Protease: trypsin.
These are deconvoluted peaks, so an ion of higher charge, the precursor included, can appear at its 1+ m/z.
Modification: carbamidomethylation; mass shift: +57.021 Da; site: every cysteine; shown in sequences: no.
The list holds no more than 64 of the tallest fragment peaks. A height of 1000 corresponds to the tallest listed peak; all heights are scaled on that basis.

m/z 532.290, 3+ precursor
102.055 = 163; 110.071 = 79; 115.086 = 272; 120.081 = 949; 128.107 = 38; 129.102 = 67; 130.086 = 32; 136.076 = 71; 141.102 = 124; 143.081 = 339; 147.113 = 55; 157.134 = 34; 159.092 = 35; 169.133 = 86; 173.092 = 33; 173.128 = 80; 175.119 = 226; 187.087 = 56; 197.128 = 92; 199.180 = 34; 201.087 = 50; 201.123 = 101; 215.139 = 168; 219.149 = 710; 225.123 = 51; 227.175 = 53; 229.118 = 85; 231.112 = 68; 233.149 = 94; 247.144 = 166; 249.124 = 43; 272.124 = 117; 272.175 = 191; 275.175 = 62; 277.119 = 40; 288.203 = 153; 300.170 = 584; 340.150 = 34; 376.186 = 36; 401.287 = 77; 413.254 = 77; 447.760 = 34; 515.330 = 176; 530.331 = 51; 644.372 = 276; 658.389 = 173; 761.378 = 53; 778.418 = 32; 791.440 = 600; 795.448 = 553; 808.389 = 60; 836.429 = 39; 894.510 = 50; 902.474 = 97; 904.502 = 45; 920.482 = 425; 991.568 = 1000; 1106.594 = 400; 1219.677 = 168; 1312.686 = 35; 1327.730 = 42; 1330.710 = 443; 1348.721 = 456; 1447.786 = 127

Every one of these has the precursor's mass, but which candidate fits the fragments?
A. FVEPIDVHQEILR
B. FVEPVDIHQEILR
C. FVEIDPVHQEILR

The answer is C.

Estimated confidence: very high
Interpreted peaks:
m/z 102.055: E immonium
m/z 110.071: H immonium
m/z 120.081: F immonium
m/z 169.133: int(PV-CO)
m/z 175.119: y1
m/z 197.128: int(PV)
m/z 199.180: int(IL-CO)
m/z 201.123: int(VE-CO)
m/z 219.149: a2
m/z 227.175: int(IL)
m/z 229.118: int(VE)
m/z 247.144: b2
m/z 288.203: y2
m/z 376.186: b3
m/z 401.287: y3
m/z 447.760: y7²⁺
m/z 530.331: y4
m/z 658.389: y5
m/z 778.418: y6-NH3
m/z 795.448: y6
m/z 894.510: y7
m/z 991.568: y8
m/z 1106.594: y9
m/z 1219.677: y10
m/z 1330.710: y11-H2O
m/z 1348.721: y11
m/z 1447.786: y12